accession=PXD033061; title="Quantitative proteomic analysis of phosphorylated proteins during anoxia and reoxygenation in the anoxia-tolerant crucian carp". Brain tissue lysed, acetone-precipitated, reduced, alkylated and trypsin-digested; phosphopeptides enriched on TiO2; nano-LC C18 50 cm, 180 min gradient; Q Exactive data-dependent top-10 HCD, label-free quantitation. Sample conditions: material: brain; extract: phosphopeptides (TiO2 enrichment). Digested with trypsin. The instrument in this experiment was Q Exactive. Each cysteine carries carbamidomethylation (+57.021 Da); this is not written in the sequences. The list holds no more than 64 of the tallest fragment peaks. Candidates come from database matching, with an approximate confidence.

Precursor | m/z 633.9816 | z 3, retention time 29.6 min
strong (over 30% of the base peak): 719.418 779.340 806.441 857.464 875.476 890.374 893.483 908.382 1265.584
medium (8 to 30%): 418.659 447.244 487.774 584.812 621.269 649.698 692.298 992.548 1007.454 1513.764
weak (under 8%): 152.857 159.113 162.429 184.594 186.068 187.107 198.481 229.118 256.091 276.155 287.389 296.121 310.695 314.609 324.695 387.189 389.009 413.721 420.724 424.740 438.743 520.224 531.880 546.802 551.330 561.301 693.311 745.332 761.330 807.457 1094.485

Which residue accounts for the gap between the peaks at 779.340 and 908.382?
A gap of 129.042 fits glutamate (E), residue mass 129.043.

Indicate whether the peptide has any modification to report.
No modifications to list.

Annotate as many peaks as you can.
- 276.155: y2
- 520.224: y4
- 621.269: y5
- 779.340: y7
- 908.382: y8
- 1007.454: y9
- 1094.485: y10
- 551.330: b5
- 324.695: b6++
- 719.418: b7
- 893.483: b9
- 447.244: b9++
- 992.548: b10
- 561.301: b11++
- 387.189: y3-H2O
- 761.330: y7-H2O
- 890.374: y8-H2O
- 875.476: b9-H2O
- 487.774: b10-H2O++
- 159.113: int(SV-CO)
- 187.107: int(SV)
- 229.118: int(VE)

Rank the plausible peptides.
- PIRPSPASSVESATDEEK [confident]

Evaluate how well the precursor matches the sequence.
The calculated m/z comes out at 633.9813, for an error of +0.4 ppm.

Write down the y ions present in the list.
y2, y4, y5, y7, y8, y9 and y10.

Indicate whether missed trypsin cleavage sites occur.
Missed sites: 0.

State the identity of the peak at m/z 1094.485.
The signal at m/z 1094.485 is annotated y10: the last 10 residues (SVESATDEEK), charge 1+.